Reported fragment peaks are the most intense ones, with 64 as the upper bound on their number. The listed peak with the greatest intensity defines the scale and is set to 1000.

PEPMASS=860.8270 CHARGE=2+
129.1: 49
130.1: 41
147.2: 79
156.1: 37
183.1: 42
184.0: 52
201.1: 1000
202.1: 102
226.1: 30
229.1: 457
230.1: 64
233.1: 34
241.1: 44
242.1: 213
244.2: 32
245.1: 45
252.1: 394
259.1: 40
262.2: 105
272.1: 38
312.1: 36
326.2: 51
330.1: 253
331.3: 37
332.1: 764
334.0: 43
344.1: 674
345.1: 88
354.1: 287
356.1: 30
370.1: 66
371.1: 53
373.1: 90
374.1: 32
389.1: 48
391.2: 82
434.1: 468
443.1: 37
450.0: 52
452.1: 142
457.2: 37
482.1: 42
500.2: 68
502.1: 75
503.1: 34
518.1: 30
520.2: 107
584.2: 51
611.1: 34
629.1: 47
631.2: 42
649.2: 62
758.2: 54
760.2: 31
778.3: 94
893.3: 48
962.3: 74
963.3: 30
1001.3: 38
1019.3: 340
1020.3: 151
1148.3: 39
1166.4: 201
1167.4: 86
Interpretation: DIDLFGS(+79.97)DEEEEDK (very high, 99%)
Chemical formula: C68H102N15O35P; Species: Mus musculus; Precursor neutral mass: 1719.639 Da
Fragment matches:
129.1 y1-H2O
147.2 y1
201.1 a2
229.1 b2
244.2 y2-H2O
245.1 y2-NH3
262.2 y2
326.2 b3-H2O
344.1 b3
373.1 y3-H2O
391.2 y3
457.2 b4
520.2 y4
631.2 y5-H2O
649.2 y5
760.2 y6-H2O
778.3 y6
893.3 y7
962.3 y8-H3PO4
963.3 y8-H3PO4 13C
1019.3 y9-H3PO4
1020.3 y9-H3PO4 13C
1166.4 y10-H3PO4
1167.4 y10-H3PO4 13C

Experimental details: The sample originates from Mus musculus. Note that the instrument was Orbitrap Fusion Lumos. Expect fragment mass errors of up to 0.5 m/z.